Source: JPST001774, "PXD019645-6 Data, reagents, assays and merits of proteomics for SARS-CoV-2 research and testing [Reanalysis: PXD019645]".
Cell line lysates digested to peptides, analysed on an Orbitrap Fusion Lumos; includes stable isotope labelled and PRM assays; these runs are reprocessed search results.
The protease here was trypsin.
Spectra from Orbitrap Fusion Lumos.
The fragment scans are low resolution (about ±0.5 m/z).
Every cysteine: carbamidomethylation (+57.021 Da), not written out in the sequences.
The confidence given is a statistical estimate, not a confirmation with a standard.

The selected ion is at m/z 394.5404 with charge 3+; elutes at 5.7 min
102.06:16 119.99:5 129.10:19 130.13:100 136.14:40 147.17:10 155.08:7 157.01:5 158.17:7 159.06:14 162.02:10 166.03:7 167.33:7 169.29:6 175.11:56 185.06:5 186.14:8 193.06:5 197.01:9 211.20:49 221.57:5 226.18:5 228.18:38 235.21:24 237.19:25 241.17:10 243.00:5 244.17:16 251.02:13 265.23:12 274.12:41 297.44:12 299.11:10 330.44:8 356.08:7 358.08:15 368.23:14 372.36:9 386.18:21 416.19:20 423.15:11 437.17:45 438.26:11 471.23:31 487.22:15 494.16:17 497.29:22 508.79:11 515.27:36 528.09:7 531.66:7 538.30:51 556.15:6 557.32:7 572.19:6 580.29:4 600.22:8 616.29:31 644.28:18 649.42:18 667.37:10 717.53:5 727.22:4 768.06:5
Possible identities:
1. ARWTETYVR: almost certain, 99%
Formula: C53H80N16O15 | Theoretical neutral mass: 1180.5989 Da | Backbone bonds with an ion: 6 of 8 | Precursor neutral mass: 1180.599 Da
Peak assignments: y1 (175.11) | y2 (274.12) | y3 (437.17) | y4 (538.30) | y5 (667.37) | b2 (228.18) | b4 (515.27) | b5 (644.28) | y1-H2O (157.01) | y1-NH3 (158.17) | b4-H2O (497.29) | a3 (386.18) | imm. Y (136.14) | imm. W (159.06) | y3 M+1 (438.26)